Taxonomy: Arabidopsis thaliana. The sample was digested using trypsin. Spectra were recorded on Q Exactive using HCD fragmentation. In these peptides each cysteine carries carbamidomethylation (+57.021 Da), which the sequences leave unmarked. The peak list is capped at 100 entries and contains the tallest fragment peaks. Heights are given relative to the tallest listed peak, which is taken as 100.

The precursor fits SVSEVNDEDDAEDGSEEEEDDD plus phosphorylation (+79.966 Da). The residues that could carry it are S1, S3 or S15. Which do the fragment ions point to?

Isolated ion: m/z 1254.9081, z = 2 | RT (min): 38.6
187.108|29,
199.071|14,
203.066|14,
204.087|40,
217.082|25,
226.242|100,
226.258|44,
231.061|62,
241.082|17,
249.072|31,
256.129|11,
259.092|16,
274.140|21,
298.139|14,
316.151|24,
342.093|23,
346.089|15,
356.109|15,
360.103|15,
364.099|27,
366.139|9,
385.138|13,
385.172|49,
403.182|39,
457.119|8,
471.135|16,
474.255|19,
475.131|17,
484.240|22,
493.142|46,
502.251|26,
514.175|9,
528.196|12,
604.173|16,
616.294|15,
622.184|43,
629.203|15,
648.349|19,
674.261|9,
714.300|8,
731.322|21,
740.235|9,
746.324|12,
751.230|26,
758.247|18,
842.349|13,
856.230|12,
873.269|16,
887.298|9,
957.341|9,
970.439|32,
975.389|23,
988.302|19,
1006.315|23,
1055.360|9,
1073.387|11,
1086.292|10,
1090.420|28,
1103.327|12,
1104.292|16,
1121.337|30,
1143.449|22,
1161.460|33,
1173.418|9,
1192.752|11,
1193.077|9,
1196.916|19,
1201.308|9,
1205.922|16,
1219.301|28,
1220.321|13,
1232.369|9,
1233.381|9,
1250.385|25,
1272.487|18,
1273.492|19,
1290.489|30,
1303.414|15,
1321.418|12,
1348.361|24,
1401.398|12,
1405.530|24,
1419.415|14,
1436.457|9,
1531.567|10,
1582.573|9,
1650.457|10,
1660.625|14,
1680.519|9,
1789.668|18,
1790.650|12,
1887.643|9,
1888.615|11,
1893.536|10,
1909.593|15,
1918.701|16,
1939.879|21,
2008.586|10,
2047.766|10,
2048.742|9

The modification is on S15: SVSEVNDEDDAEDGS(ph)EEEEDDD. Evidence: b4 at 403.182, b11 at 1161.460 and b12 at 1290.489. Fits S15. Does not fit S3. Looking at b4 at 403.182, b11 at 1161.460 and b12 at 1290.489, the match is with S15, not with S1.

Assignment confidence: 0.99
Labelled peaks:
187.108,b2
199.071,int. SE-H2O
217.082,int. SE
231.061,y2-H2O
241.082,int. EE-H2O
249.072,y2
256.129,b3-H2O
259.092,int. EE
274.140,b3
298.139,int. VSE-H2O
316.151,int. VSE
342.093,int. DED-H2O
346.089,y3-H2O
360.103,int. DED
364.099,y3
385.172,b4-H2O
403.182,b4
474.255,a5
475.131,y4-H2O
484.240,b5-H2O
493.142,y4
502.251,b5
604.173,y5-H2O
616.294,b6
622.184,y5
714.300,b7-NH3
731.322,b7
751.230,y6
842.349,b8-H2O
975.389,b9
1006.315,y9-H3PO4
1073.387,b10-NH3
1090.420,b10
1104.292,y9
1121.337,y10-H3PO4
1143.449,b11-H2O
1161.460,b11
1201.308,y10-H2O
1205.922,prec-H3PO4²⁺
1250.385,y11-H3PO4
1272.487,b12-H2O
1273.492,b12-H2O 13C
1290.489,b12
1321.418,y12-H3PO4
1348.361,y11
1401.398,y12-H2O
1405.530,b13
1436.457,y13-H3PO4
1531.567,b15-H3PO4
1660.625,b16-H3PO4
1680.519,y15-H3PO4
1789.668,b17-H3PO4
1887.643,b17
1893.536,y16
1909.593,y17-H3PO4
1918.701,b18-H3PO4